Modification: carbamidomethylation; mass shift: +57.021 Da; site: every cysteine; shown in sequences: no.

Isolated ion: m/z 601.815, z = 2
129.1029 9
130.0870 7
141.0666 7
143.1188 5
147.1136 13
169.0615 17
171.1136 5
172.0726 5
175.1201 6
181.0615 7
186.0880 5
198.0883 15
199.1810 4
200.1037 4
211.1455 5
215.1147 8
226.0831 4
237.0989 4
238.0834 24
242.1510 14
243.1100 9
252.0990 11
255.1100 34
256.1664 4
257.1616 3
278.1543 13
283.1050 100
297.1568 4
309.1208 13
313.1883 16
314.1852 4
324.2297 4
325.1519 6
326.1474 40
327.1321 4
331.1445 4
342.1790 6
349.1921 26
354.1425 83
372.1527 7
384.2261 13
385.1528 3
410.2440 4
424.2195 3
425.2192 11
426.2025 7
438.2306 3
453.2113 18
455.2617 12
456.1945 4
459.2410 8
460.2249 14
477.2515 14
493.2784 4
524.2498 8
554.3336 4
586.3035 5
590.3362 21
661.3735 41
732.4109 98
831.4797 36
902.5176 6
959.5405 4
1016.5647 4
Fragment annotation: 147.11 [y1] | 278.15 [y2] | 349.19 [y3] | 477.25 [y4] | 590.34 [y5] | 661.37 [y6] | 732.41 [y7] | 831.48 [y8] | 902.52 [y9] | 959.54 [y10] | 1016.56 [y11] | 372.15 [b5] | 129.10 [y1-H2O] | 130.09 [y1-NH3] | 459.24 [y4-H2O] | 460.22 [y4-NH3] | 169.06 [b2-H2O] | 226.08 [b3-H2O] | 283.11 [b4-H2O] | 354.14 [b5-H2O] | 453.21 [b6-H2O] | 524.25 [b7-H2O] | 143.12 [AV-CO internal] | 171.11 [AV internal] | 172.07 [GGG internal] | 186.09 [GGA internal] | 200.10 [QA internal] | 242.15 [LQ internal] | 243.11 [GGGA internal] | 256.17 [AAL internal] | 313.19 [ALQ internal] | 331.14 [QAM internal] | 384.23 [AALQ internal]
Candidate peptides:
- EGGGAVAALQAMK | 0.99
PTMs: none
Chemical formula: C50H87N15O17S
Species: Homo sapiens
Neutral mass: 1201.615 Da
Order not shown by the fragments: E1-G2

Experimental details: The sample was taken from Homo sapiens. Dissociation method: HCD.